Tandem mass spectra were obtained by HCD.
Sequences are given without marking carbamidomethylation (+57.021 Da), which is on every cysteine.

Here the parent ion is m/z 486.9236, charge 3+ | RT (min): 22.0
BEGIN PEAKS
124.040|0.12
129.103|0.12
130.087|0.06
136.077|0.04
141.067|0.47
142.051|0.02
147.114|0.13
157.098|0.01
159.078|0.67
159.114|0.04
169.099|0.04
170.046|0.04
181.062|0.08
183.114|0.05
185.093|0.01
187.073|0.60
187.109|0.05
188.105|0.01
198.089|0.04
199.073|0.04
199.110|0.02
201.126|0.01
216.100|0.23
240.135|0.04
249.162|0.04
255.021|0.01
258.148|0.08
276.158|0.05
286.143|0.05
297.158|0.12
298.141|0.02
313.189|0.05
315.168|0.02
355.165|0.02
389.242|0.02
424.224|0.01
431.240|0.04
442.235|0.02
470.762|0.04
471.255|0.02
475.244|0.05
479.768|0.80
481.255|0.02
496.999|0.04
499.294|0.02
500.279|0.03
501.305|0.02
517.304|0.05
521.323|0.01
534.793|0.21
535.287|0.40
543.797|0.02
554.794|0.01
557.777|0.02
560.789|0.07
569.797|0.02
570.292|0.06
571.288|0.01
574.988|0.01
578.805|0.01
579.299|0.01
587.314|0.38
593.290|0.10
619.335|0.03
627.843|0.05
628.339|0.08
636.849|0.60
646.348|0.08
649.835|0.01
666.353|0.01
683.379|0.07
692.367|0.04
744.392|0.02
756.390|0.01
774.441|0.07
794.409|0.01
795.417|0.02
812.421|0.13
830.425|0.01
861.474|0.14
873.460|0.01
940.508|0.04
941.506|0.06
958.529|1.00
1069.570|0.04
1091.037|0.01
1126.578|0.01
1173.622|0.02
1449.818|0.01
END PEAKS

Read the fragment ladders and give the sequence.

The 3+ precursor at m/z 486.9236 corresponds to a neutral mass of 1457.749 Da.

Reading the y ions from the C-terminus, with water plus a proton (19.018) as the start:
y1 147.114: +128.096 = K
y2 276.158: +129.044 = E
y3 389.242: +113.084 = L/I
y4 517.304: +128.062 = Q
y5 646.348: +129.044 = E
y6 774.441: +128.093 = K
y7 861.474: +87.033 = S
y8 958.529: +97.055 = P
y10 1173.622: +215.093 = tentatively N + T, or Q + S, order unknown
From: last y ion; to: whole peptide (MH+); difference: 285.13 = tentatively E + R, or V + W, order unknown

Reading the b ions from the N-terminus, with a proton (1.007) as the start:
b(n) 187.073: +186.066 = tentatively W, or A + D, or E + G, order unknown
b(n) 286.143: +99.070 = V

From these steps alone: [186.066 Da]V[215.093 Da]PSKEQLEK. L stands for leucine or isoleucine, which have the same mass.

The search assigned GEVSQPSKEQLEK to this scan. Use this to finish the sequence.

Gap 186.066 -> GE (186.064)
Gap 215.093 -> SQ (215.091)
Peptide mass: 1457.736 Da (calculated).

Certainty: 0.99
Peak labels:
m/z 129.103: y_1-H2O
m/z 130.087: y_1-NH3
m/z 147.114: y_1
m/z 157.098: PS-CO internal
m/z 159.078: a_2
m/z 159.114: VS-CO internal
m/z 169.099: VS-H2O internal
m/z 185.093: PS internal
m/z 187.073: b_2
m/z 187.109: VS internal
m/z 188.105: SQ-CO internal
m/z 198.089: SQ-H2O internal
m/z 216.100: SQ internal
m/z 258.148: a_3
m/z 276.158: y_2
m/z 286.143: b_3
m/z 297.158: VSQ-H2O internal
m/z 313.189: PSK internal
m/z 315.168: VSQ internal
m/z 355.165: b_4-H2O
m/z 389.242: y_3
m/z 431.240: y_7 2+
m/z 442.235: PSKE internal
m/z 470.762: y_8-H2O 2+
m/z 471.255: y_8-NH3 2+
m/z 479.768: y_8 2+
m/z 499.294: y_4-H2O
m/z 500.279: y_4-NH3
m/z 517.304: y_4
m/z 534.793: y_9-H2O 2+
m/z 535.287: y_9-NH3 2+
m/z 543.797: y_9 2+
m/z 570.292: PSKEQ internal
m/z 578.805: y_10-NH3 2+
m/z 587.314: y_10 2+
m/z 627.843: y_11-H2O 2+
m/z 628.339: y_5-H2O
m/z 636.849: y_11 2+
m/z 646.348: y_5
m/z 683.379: PSKEQL internal
m/z 692.367: y_12-H2O 2+
m/z 774.441: y_6
m/z 861.474: y_7
m/z 941.506: y_8-NH3
m/z 958.529: y_8
m/z 1069.570: y_9-NH3
m/z 1173.622: y_10